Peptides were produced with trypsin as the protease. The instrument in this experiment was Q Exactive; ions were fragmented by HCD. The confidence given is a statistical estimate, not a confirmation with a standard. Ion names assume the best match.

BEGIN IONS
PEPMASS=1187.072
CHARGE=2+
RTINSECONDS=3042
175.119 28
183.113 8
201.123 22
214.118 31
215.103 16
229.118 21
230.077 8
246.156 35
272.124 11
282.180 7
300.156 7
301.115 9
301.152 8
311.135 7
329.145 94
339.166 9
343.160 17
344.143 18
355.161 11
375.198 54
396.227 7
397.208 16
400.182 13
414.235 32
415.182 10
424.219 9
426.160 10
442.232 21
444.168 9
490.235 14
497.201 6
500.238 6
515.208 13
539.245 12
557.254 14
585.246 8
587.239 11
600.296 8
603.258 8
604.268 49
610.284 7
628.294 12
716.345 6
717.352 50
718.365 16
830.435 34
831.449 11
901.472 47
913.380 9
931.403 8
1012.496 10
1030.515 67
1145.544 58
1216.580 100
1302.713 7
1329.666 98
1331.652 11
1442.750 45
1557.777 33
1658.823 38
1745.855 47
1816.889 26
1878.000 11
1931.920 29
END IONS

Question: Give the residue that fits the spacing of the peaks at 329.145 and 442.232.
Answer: Gap 113.087: leucine or isoleucine (L/I), residue mass 113.084.

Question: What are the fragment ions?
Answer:
175.119 → y1
246.156 → y2
375.198 → y3
604.268 → y5
717.352 → y6
830.435 → y7
901.472 → y8
1030.515 → y9
1145.544 → y10
1216.580 → y11
1329.666 → y12
1442.750 → y13
1557.777 → y14
1658.823 → y15
1745.855 → y16
1816.889 → y17
1931.920 → y18
214.118 → b3
329.145 → b4
442.232 → b5
557.254 → b6
628.294 → b7
931.403 → b10
587.239 → y5-NH3
1012.496 → y9-H2O
311.135 → b4-H2O
424.219 → b5-H2O
539.245 → b6-H2O
610.284 → b7-H2O
301.152 → a4
414.235 → a5
600.296 → a7
201.123 → int DI-CO
215.103 → int VD
229.118 → int DI
230.077 → int ND
272.124 → int GVD
300.156 → int IDA
343.160 → int LND
344.143 → int DID
415.182 → int DIDA

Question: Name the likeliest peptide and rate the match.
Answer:
#1 GGVDIDASTDILADEALLNDEAR 99%

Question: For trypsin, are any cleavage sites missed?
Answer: It has none.